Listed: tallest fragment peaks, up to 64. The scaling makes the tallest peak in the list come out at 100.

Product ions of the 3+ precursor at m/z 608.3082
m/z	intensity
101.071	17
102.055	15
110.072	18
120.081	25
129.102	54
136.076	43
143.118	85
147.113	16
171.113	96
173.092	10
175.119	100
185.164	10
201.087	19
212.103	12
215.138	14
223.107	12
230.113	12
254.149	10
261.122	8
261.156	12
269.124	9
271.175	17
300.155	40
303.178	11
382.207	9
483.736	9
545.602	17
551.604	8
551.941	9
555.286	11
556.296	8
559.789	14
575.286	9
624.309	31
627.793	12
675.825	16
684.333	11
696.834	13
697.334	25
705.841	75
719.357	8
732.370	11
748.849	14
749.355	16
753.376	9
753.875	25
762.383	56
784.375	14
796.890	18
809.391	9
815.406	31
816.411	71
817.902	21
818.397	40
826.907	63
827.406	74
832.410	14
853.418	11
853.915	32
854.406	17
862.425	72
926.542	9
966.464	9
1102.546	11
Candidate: VAELYEEEMRELRR
Estimated probability: 99%
Close rivals: n/a
Molecular formula: C77H127N23O26S | Calculated mass: 1821.9043 Da | Matched intensity: 62% | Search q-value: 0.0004
Peak annotations: 175.119 [y1], 559.789 [y8++], 624.309 [y9++], 705.841 [y10++], 762.383 [y11++], 826.907 [y12++], 551.604 [y12+++], 862.425 [y13++], 575.286 [y13+++], 171.113 [b2], 300.155 [b3], 696.834 [y10-H2O++], 697.334 [y10-NH3++], 753.376 [y11-H2O++], 753.875 [y11-NH3++], 817.902 [y12-H2O++], 818.397 [y12-NH3++], 853.418 [y13-H2O++], 853.915 [y13-NH3++], 143.118 [a2], 173.092 [int(AE-CO)], 201.087 [int(AE)], 102.055 [imm. E], 136.076 [imm. Y], 551.941 [y12+++ M+1], 827.406 [y12++ M+1]

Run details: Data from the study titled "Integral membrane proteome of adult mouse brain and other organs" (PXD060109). The sample was prepared from Mus musculus. Recorded for this sample: genotype: wild type; material: bladder; extract: integral membrane fraction (carbonate-extracted); time: adult. Digestion enzyme: trypsin.